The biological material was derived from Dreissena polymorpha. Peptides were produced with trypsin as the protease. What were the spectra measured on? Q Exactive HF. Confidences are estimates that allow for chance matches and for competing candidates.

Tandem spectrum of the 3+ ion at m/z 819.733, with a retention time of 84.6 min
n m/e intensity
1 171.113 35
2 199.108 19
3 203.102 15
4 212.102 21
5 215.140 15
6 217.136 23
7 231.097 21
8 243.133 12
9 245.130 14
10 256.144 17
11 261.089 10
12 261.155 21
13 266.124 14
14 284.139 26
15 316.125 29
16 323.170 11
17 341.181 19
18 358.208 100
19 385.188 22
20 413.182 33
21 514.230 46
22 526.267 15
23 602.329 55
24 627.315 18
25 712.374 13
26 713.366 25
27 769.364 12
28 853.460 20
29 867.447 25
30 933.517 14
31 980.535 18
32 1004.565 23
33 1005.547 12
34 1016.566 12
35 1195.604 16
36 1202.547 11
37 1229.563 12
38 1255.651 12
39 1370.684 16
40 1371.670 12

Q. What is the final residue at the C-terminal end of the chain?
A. The residue is lysine (K).

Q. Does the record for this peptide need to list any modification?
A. No, nothing to report.

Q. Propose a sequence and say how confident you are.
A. TPWEIMESLDFQLHQPFPNK
Est. probability: 99%

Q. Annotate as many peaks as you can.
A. 171.113: a2 | 199.108: b2 | 212.102: internal-PN | 215.140: internal-EI-CO | 217.136: internal-IM-CO | 243.133: internal-EI | 245.130: internal-IM | 256.144: internal-PW-CO | 261.089: internal-ME | 261.155: y2 | 266.124: internal-HQ | 284.139: internal-PW | 341.181: y3-NH3 | 358.208: y3 | 385.188: b3 | 413.182: internal-PWE | 514.230: b4 | 526.267: internal-PWEI | 602.329: y5 | 627.315: b5 | 713.366: y6-NH3 | 867.447: y7 | 980.535: y8 | 1202.547: b10 | 1255.651: y10 | 1370.684: y11

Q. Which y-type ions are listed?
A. y2, y3, y5, y7, y8, y10 and y11.

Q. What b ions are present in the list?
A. b2, b3, b4, b5 and b10.

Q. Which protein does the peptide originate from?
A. Aminopeptidase (DPMN_193970, A0A9D3Y1E4), residues 866 to 885.

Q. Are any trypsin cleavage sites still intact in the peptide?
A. It has none.